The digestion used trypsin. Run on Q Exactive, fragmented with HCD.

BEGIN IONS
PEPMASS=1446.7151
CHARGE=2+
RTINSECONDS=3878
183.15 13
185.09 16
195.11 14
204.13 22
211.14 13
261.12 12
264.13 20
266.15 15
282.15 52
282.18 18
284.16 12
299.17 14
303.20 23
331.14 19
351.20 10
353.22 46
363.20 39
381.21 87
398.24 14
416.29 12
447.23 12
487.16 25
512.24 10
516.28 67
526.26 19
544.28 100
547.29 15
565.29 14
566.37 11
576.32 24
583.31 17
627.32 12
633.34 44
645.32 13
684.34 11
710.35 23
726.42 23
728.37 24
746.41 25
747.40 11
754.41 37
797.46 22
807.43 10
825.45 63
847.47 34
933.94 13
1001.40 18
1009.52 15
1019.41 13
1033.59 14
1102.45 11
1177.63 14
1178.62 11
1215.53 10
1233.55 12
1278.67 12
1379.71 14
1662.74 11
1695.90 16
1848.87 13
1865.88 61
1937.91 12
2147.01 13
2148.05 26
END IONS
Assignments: no assignments
Best hit: unknown
Observed mass: 2891.416 Da